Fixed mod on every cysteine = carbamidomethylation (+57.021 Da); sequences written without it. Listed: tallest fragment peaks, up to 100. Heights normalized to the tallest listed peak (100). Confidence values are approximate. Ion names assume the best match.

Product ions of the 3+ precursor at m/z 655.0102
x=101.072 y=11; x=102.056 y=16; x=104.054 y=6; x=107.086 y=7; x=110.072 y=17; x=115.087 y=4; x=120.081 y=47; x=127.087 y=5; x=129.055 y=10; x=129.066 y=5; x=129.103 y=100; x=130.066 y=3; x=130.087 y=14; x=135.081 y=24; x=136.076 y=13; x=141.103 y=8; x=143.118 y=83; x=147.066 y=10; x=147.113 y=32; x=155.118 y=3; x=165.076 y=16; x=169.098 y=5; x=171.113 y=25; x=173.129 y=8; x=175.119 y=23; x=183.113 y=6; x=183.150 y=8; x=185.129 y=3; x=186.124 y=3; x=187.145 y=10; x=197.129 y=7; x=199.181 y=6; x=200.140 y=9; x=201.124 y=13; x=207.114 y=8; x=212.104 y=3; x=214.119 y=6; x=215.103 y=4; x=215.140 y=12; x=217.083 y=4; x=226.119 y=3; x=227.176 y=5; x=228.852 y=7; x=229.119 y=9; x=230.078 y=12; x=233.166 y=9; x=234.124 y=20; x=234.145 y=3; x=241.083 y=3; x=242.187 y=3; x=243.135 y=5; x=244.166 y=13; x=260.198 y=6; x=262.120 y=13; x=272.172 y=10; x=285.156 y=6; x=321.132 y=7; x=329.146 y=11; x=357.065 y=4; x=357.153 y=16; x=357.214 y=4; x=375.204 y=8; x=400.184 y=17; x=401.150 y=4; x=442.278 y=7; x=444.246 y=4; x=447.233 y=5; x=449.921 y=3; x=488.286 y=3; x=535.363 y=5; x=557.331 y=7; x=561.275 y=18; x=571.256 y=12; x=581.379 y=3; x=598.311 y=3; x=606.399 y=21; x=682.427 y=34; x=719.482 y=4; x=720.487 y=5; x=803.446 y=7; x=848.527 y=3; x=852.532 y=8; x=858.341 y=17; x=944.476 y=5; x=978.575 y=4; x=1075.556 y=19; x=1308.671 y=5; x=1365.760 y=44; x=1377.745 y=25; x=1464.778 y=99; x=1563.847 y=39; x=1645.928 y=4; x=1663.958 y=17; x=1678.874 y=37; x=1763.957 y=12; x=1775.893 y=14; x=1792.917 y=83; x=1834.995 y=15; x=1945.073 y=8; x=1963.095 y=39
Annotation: immonium Q at 101.07 | immonium E at 102.06 | immonium F at 120.08 | a2 at 143.12 | b2 at 171.11 | y1 at 175.12 | b3 at 285.16 | internal VND at 329.15 | internal VSGL at 357.21 | b4 at 400.18 | y15^3 at 598.31 | y11 at 1377.75 | y12 at 1464.78 | y13 at 1563.85 | y14 at 1678.87 | y15-NH3 at 1775.89 | y15 at 1792.92
Rank 1: AVNDVSGLKQCLAEFRR (90%)
Modifications: only the fixed ones | Chemical formula: C83H139N27O26S | Intensity explained: 38% | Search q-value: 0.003 | Taxon: Mus musculus

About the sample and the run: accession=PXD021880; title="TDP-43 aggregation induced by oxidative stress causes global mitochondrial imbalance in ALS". The sample originates from Mus musculus. Digestion of the proteins employed trypsin. The instrument was Q Exactive HF. Processing: isotope clusters collapsed and converted to charge 1; other peaks left as measured.